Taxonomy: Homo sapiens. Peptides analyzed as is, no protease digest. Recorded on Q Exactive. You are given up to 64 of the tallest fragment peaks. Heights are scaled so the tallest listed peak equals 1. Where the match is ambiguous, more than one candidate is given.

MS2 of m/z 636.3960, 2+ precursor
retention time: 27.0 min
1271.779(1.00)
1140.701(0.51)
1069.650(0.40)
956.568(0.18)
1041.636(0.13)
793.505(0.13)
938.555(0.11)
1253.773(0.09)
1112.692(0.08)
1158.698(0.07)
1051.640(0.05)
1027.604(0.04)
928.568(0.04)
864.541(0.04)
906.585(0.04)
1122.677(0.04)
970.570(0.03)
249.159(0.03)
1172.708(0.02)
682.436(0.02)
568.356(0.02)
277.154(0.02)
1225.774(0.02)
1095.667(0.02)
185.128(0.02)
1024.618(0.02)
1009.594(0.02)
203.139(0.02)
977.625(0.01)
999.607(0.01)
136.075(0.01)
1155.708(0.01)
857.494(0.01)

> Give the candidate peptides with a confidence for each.
VPRKSPKYLAL (99%)

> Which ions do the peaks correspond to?
1271.779: precursor; 1069.650: b9; 956.568: b8; 793.505: b7; 938.555: b8-H2O; 1051.640: b9-H2O; 928.568: a8; 1122.677: b10-H2O; 249.159: internal YL-CO; 1172.708: y10; 568.356: b5; 277.154: internal YL; 185.128: y2-H2O; 203.139: y2; 136.075: imm. Y

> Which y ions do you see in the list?
y2 and y10.

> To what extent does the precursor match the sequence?
The mass error is +1.0 ppm, as the calculated m/z is 636.3953.